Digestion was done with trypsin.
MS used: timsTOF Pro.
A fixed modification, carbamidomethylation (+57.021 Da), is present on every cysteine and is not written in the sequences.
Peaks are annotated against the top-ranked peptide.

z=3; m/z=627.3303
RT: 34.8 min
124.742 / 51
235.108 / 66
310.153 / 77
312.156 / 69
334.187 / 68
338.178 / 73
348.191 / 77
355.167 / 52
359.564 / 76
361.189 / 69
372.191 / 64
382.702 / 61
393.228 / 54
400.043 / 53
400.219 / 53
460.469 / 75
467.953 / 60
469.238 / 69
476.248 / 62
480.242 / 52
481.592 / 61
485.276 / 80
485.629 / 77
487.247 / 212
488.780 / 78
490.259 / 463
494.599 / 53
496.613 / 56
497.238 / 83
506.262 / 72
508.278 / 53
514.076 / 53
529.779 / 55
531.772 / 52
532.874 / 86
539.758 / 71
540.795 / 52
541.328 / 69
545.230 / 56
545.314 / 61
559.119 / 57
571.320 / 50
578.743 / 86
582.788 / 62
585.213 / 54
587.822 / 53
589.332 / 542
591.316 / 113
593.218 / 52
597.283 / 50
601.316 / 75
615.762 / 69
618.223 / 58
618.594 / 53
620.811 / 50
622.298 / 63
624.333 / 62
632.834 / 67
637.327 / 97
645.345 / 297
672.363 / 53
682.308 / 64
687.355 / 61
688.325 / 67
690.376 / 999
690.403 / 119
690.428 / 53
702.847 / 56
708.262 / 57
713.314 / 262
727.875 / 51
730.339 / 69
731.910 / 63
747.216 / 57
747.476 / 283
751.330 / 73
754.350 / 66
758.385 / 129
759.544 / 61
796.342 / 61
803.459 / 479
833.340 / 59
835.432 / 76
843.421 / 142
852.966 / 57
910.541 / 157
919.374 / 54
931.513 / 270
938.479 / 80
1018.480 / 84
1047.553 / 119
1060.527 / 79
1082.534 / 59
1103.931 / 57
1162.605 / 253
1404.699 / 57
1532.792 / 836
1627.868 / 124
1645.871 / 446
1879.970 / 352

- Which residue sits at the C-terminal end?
  R, that is, arginine.

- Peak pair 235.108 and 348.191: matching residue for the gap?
  A residue mass of 113.084, that of leucine or isoleucine (L/I), matches the observed gap of 113.083.

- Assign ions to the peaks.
  490.259 y4
589.332 y5
690.376 y6
803.459 y7
931.513 y8
587.822 y10^2
645.345 y11^2
1404.699 y12
702.847 y12^2
1532.792 y13
1645.871 y14
235.108 b2
348.191 b3
591.316 b5
571.320 y5-H2O
672.363 y6-H2O
393.228 y7-H2O^2
758.385 y13-NH3^2
1627.868 y14-H2O
688.325 b6-H2O
637.327 b11-H2O^2
687.355 b12-NH3^2
1879.970 parent
487.247 int(KDDK)

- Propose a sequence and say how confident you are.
  AYIKDDKDQLTVVTDR (confident, 99%)

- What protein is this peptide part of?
  Alpha-mannosidase (A0A8K9XFF0, Oncorhynchus mykiss), residues 787 to 802 (other genes whose proteins hold it: 11).

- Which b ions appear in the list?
  b2, b3 and b5.

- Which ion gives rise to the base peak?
  The peak at m/z 690.376 comes from y6, that is, the last 6 residues (TVVTDR), charge 1+.

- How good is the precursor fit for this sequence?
  +0.2 ppm, based on a calculated m/z of 627.3302.